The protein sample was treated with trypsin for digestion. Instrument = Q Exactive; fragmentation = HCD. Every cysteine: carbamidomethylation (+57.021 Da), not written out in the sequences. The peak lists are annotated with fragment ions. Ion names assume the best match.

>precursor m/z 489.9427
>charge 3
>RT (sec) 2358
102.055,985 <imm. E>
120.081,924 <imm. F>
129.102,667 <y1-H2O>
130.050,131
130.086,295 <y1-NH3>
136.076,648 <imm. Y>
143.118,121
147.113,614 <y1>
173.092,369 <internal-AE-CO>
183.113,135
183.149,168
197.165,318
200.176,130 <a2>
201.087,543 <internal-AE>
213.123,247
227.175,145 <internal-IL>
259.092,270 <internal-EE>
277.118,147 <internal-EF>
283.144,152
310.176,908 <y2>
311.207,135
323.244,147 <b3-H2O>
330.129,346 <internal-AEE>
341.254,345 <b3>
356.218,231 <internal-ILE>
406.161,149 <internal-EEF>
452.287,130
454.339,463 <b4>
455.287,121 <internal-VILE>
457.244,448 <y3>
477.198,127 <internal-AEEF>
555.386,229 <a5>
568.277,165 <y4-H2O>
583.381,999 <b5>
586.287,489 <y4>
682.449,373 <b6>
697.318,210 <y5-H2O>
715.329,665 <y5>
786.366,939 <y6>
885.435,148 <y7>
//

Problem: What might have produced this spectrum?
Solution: KVILEVAEEFYK
P(correct): 0.99

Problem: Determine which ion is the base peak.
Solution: You are looking at b5 at m/z 583.381, which corresponds to the first 5 residues (KVILE), charge 1+.

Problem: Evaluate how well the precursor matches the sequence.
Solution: Expected m/z 489.9413; deviation +2.8 ppm.